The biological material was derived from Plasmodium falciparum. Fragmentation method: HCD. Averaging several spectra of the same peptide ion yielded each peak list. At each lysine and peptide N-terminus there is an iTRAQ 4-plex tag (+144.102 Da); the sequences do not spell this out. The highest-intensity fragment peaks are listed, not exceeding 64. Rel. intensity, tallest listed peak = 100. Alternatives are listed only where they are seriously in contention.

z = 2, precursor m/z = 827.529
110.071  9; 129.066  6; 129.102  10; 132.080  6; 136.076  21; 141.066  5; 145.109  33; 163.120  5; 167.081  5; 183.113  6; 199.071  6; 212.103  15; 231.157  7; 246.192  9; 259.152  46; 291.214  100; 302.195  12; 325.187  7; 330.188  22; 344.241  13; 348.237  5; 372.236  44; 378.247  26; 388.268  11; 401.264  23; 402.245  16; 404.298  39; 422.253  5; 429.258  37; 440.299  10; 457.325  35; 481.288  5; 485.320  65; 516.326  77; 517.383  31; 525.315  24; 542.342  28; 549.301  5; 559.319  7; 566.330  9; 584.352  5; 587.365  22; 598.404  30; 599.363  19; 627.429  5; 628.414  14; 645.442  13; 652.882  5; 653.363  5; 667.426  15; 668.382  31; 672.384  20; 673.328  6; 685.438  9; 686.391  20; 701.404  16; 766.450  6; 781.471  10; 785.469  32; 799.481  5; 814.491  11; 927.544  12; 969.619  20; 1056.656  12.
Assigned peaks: 291.214 = y1 | 404.298 = y2 | 517.383 = y3 | 645.442 = y4 | 969.619 = y7 | 1056.656 = y8 | 259.152 = b1 | 372.236 = b2 | 485.320 = b3 | 598.404 = b4 | 685.438 = b5 | 627.429 = y4-H2O | 628.414 = y4-NH3 | 667.426 = b5-H2O | 231.157 = a1 | 344.241 = a2 | 457.325 = a3 | 212.103 = int(PN) | 325.187 = int(PNI) | 566.330 = int(PNIQL) | 145.109 = tag ion
Hits:
1) NLIISPNIQLIK - 99%
PTMs: only the fixed ones | Calculated mass: 1653.0433 Da | Explained intensity: 47% | Bond coverage: 9 of 11 | Order not shown by the fragments: P6-I8